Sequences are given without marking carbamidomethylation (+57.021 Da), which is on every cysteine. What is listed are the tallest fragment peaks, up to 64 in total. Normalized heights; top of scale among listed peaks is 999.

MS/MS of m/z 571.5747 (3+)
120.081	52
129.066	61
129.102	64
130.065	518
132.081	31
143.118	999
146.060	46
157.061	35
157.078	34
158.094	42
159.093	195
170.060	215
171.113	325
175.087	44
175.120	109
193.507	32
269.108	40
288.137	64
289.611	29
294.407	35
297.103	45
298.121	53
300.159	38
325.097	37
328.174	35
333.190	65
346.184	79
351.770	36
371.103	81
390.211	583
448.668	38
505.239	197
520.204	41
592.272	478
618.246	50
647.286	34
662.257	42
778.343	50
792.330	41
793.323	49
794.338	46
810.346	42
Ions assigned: imm(F) 120.081, imm(W) 159.093, y3 390.211, y4 505.239, y5 592.272, y6 778.343, y13++ 792.330
Top hit: EEEEVGFDWSDRNT - fair

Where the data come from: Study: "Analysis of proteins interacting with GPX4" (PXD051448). In terms of species, the sample is from Homo sapiens. Recorded for this sample: strain: HEK293T; material: cell lysate; genotype: overexpression of Flag-GPX4; extract: anti-Flag immunoprecipitation. The proteins underwent trypsin digestion. MS/MS on LTQ Orbitrap, fragmentation by HCD.